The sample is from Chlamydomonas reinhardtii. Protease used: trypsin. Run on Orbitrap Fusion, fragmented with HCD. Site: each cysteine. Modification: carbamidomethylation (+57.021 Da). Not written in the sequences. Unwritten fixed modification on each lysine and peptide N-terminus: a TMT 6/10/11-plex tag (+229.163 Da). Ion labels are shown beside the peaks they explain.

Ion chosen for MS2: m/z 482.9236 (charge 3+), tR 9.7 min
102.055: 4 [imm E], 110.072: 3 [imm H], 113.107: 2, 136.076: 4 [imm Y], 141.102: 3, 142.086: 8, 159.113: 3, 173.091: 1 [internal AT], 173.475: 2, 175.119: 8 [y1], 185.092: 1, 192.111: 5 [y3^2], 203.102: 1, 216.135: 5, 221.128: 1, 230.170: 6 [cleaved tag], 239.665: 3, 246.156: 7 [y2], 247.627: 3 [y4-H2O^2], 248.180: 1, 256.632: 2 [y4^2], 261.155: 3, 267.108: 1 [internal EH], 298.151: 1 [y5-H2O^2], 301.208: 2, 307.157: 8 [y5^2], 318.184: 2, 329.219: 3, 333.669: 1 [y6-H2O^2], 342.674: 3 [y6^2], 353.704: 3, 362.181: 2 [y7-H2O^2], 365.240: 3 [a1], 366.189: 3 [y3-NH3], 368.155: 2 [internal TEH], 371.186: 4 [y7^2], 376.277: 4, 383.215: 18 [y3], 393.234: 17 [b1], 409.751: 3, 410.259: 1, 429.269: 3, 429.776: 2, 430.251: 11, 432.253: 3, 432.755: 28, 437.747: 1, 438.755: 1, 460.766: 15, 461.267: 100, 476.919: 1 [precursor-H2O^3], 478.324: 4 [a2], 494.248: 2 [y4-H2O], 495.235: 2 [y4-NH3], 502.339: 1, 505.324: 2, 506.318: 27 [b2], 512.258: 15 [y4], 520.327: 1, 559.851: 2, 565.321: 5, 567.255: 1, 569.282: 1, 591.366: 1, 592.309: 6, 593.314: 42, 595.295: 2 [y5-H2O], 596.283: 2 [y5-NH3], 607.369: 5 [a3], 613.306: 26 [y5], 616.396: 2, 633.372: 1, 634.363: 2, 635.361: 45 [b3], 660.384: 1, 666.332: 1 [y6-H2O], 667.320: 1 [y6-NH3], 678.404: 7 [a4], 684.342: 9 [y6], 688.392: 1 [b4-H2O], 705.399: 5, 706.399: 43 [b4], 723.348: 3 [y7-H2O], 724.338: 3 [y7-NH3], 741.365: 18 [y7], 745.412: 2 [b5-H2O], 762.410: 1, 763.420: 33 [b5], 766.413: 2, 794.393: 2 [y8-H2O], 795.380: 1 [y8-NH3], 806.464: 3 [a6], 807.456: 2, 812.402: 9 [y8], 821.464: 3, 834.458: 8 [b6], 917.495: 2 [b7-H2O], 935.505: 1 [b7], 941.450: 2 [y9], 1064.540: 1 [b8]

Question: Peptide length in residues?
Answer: The peptide has 11 residues.

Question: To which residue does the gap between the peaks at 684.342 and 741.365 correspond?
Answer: Subtraction gives 57.023, which matches the residue mass of glycine (G) (57.021).

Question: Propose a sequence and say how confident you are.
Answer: YIEAGATEHAR
Confidence: very strong, 99%
Alternatives: nothing close

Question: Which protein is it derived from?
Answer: H(+)-exporting diphosphatase (CHLRE_09g394436v5, A8J0B0), residues 687 to 697; it is shared, with other genes numbering 1.

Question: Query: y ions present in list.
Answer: y1, y2, y3, y4, y5, y6, y7, y8 and y9.

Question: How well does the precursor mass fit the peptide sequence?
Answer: The theoretical value, m/z 482.9228, yields a relative error of +1.6 ppm.